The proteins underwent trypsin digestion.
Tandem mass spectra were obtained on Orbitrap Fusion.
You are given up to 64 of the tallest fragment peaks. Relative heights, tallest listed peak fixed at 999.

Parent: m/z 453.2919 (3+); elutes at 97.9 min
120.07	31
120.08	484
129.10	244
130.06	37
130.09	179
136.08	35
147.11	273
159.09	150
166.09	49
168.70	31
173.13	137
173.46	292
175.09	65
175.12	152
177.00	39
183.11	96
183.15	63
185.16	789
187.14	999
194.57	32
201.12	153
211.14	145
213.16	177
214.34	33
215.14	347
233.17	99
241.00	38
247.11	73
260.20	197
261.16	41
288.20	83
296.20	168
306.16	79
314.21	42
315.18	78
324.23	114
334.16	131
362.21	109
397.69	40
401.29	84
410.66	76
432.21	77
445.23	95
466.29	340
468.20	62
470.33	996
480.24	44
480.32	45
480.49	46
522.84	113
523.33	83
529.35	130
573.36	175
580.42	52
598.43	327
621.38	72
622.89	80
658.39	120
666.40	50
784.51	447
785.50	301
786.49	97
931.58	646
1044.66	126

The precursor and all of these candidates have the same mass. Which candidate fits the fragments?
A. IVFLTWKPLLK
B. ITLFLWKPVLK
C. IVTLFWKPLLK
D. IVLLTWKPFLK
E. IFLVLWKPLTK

Pick C, IVTLFWKPLLK.

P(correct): 99%
Identified fragments: 147.11 = y1, 260.20 = y2, 187.14 = y3 2+, 470.33 = y4, 598.43 = y5, 784.51 = y6, 931.58 = y7, 466.29 = y7 2+, 1044.66 = y8, 522.84 = y8 2+, 573.36 = y9 2+, 622.89 = y10 2+, 213.16 = b2, 314.21 = b3, 129.10 = y1-H2O, 130.09 = y1-NH3, 296.20 = b3-H2O, 185.16 = a2, 173.13 = int. VT-CO, 183.11 = int. VT-H2O, 183.15 = int. PL-CO, 201.12 = int. VT, 211.14 = int. PL, 215.14 = int. TL, 233.17 = int. LF-CO, 261.16 = int. LF, 306.16 = int. FW-CO, 315.18 = int. WK, 324.23 = int. PLL, 334.16 = int. FW, 362.21 = int. TLF, 120.08 = F immonium, 159.09 = W immonium, 523.33 = y8 2+ 13C, 785.50 = y6 13C